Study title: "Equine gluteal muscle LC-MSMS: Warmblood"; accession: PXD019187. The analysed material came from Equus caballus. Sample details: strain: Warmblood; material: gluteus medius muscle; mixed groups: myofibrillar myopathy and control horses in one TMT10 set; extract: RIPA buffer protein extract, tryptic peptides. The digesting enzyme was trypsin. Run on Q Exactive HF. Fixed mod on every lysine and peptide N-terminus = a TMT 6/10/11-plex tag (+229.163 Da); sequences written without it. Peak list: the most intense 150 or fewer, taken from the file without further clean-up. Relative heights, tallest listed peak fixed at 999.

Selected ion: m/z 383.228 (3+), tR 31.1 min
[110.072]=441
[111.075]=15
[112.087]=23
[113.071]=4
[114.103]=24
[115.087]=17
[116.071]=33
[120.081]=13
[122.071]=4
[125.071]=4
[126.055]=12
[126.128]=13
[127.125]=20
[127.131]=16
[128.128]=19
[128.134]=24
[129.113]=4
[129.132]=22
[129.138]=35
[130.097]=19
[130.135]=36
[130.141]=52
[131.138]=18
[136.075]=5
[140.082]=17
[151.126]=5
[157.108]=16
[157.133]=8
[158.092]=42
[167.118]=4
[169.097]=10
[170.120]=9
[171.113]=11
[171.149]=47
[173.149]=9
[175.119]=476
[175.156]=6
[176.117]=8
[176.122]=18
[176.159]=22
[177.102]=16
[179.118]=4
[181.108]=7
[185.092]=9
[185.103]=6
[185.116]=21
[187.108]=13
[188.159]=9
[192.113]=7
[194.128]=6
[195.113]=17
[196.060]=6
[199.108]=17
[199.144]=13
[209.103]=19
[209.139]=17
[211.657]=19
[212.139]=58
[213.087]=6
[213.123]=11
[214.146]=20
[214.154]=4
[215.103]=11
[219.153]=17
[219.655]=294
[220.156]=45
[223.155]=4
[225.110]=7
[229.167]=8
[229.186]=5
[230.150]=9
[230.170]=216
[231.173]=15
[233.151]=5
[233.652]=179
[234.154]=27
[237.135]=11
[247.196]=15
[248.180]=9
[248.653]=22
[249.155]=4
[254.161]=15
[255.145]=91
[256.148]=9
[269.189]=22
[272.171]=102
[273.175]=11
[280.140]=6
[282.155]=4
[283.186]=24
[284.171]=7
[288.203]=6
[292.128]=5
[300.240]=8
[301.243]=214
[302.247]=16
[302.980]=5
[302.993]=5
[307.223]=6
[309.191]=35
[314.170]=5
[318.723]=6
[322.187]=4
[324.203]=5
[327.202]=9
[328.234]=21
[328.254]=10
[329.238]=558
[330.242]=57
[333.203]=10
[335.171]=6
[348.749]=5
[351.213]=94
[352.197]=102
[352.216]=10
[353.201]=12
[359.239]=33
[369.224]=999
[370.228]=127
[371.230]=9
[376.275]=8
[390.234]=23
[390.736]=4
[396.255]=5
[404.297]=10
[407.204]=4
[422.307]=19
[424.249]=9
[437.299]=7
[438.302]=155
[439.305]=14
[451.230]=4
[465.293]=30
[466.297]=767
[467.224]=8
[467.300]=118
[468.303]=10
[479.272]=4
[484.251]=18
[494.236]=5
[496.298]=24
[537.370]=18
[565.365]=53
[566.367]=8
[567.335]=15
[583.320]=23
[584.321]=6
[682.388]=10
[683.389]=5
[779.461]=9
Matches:
#1 VHVVDPPR, 99%
Matched intensity: 82% | Source protein: Myosin-binding protein C, slow-type (MYBPC1, A0A3Q2L3W6) | Protein positions: 553-560 | Organism: Equus caballus | Neutral mass: 1146.662 Da | Residues the ladder does not order: none
Peak annotations:
- immonium H, 110.072
- immonium H iso1, 111.075
- immonium R-NH3, 112.087
- tag reporter, 126.128
- tag reporter, 127.125
- tag reporter, 127.131
- tag reporter, 128.128
- tag reporter, 128.134
- immonium R, 129.113
- tag reporter, 129.132
- tag reporter, 129.138
- tag reporter, 130.135
- tag reporter, 130.141
- tag reporter, 131.138
- y(1)-H2O, 157.108
- y(1)-NH3, 158.092
- int. VV-CO, 171.149
- y(1), 175.119
- y(1) iso1, 176.122
- int. DP-CO, 185.092
- y(3)^2+, 185.116
- int. VD-CO, 187.108
- y(5)^3+, 195.113
- int. VV, 199.144
- int. HV-CO, 209.139
- int. DP, 213.087
- int. VD, 215.103
- cleaved tag, 230.170
- cleaved tag iso1, 231.173
- b(2)^2+, 233.652
- b(2)^2+ iso1, 234.154
- int. HV, 237.135
- y(2)-H2O, 254.161
- y(2)-NH3, 255.145
- y(2)-NH3 iso1, 256.148
- y(2), 272.171
- y(2) iso1, 273.175
- b(3)^2+, 283.186
- a(1), 301.243
- a(1) iso1, 302.247
- int. VVD, 314.170
- b(1), 329.238
- b(1) iso1, 330.242
- y(3)-H2O, 351.213
- y(3)-NH3, 352.197
- y(3)-H2O iso1, 352.216
- y(3)-NH3 iso1, 353.201
- y(3), 369.224
- y(3) iso1, 370.228
- y(3) iso2, 371.230
- b(5)^2+, 390.234
- b(5)^2+ iso1, 390.736
- a(2), 438.302
- a(2) iso1, 439.305
- int. HVVD, 451.230
- b(2), 466.297
- y(4)-NH3, 467.224
- b(2) iso1, 467.300
- b(2) iso2, 468.303
- y(4), 484.251
- a(3), 537.370
- b(3), 565.365
- b(3) iso1, 566.367
- y(5), 583.320
- y(5) iso1, 584.321
- y(6), 682.388
- y(6) iso1, 683.389
- b(5), 779.461